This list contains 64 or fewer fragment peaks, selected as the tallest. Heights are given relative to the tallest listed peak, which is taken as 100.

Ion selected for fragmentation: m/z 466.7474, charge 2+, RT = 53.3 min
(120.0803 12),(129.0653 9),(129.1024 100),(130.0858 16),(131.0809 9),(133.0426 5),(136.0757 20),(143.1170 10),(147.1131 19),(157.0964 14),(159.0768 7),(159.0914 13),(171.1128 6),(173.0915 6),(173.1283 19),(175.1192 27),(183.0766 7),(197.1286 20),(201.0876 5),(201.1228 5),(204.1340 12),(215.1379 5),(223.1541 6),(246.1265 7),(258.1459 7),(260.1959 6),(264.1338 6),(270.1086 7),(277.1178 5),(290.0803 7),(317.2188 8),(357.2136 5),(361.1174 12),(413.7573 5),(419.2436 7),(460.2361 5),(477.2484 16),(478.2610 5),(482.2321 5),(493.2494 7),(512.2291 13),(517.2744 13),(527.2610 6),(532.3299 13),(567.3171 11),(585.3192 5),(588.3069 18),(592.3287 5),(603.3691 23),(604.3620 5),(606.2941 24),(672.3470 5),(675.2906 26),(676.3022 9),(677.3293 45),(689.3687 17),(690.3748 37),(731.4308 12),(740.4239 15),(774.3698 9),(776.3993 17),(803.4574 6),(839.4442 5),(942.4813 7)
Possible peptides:
1. GVVAEC(+57.02)IGK (0.99)
Modifications: carbamidomethylation on C6
Theoretical neutral mass: 931.4797 Da
Explained intensity: 35%
Bonds covered: 7 of 8
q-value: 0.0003
Protein: Cullin-associated NEDD8-dissociated protein 2 (CAND2, O75155)
Residues: 954-962
Protein's organism: Homo sapiens
Peak labels: 147.1131 (y(1)+), 204.1340 (y(2)+), 317.2188 (y(3)+), 477.2484 (y(4)+), 606.2941 (y(5)+), 677.3293 (y(6)+), 776.3993 (y(7)+), 157.0964 (b(2)+), 130.0858 (y(1)-NH3+), 129.1024 (a(2)+), 361.1174 (AEC(+57.02) internal), 133.0426 (imm C(cam))

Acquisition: The sample is from Homo sapiens. The study asks how the antiviral protein viperin affects cholesterol biosynthesis and which proteins it binds. FLAG-tagged viperin or empty vector was expressed in HEK293T cells, and anti-FLAG immunoprecipitates were analysed by label-free proteomics in triplicate to define the viperin interactome. The sample: strain: HEK293T; material: cells; genotype: 3x-FLAG-viperin overexpression; treatment: anti-FLAG pull-down; extract: anti-FLAG immunoprecipitation. Protein cleavage by trypsin. How were the spectra acquired? On Orbitrap Fusion, using HCD.